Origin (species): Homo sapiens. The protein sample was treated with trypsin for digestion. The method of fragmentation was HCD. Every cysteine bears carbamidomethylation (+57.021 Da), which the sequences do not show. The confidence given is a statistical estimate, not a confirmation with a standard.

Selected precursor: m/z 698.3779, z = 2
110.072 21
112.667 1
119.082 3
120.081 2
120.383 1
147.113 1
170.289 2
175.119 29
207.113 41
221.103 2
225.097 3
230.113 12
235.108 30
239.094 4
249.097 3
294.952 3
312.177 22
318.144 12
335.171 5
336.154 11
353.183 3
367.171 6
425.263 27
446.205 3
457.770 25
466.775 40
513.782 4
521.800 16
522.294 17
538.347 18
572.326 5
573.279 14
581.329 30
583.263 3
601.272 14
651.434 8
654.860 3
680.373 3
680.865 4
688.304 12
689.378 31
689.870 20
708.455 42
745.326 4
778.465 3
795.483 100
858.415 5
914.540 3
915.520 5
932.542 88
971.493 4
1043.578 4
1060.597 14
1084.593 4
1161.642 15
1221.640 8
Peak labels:
y1: 175.119
y2: 312.177
y3: 425.263
y4: 538.347
y5: 651.434
y6: 708.455
y7: 795.483
y8: 932.542
y8++: 466.775
y9: 1060.597
y10: 1161.642
y10++: 581.329
y11++: 654.860
b2: 235.108
b3: 336.154
b5: 601.272
b6: 688.304
b7: 745.326
b8: 858.415
b9: 971.493
b10: 1084.593
b11: 1221.640
y7-NH3: 778.465
y8-H2O: 914.540
y8-NH3: 915.520
y8-H2O++: 457.770
y9-NH3: 1043.578
y9-H2O++: 521.800
y9-NH3++: 522.294
y10-H2O++: 572.326
b3-H2O: 318.144
b4-H2O: 446.205
b5-H2O: 583.263
a2: 207.113
a5: 573.279
precursor-H2O++: 689.378
precursor-NH3++: 689.870
internal-HS: 225.097
internal-TQ: 230.113
internal-TQH: 367.171
H immonium: 110.072
F immonium: 120.081
Peptide matches:
1) SFTQHSGLILHR - 99%
Calculated monoisotopic mass: 1394.7419 Da
Bonds covered: 11 of 11
Taxon: Homo sapiens
Precursor neutral mass: 1394.741 Da